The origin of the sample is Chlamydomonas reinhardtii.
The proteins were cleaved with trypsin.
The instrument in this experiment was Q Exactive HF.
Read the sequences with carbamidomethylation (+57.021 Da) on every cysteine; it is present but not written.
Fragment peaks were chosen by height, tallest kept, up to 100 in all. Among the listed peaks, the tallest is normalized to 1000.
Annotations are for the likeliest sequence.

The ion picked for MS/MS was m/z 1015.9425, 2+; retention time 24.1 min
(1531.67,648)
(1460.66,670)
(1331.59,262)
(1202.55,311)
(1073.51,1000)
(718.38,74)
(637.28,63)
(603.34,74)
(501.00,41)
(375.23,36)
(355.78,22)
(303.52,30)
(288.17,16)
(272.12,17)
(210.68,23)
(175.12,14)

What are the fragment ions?
175.12 y1 +R, 375.23 y3 +SL, 603.34 y5 +VE, 1073.51 y9, 1202.55 y10 +E, 1331.59 y11 +E, 1531.67 y13 +AE

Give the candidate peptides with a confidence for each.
{"GAADGQAEEEPEEDVESLR": "confident"}

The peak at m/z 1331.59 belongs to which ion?
The ion y11 accounts for m/z 1331.59: the last 11 residues (EEPEEDVESLR), charge 1+.

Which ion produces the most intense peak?
You are looking at y9 at m/z 1073.51, which corresponds to the last 9 residues (PEEDVESLR), charge 1+.

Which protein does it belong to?
NusG-like N-terminal domain-containing protein (CHLRE_06g284550v5, A0A2K3DPV0), residues 496 to 514.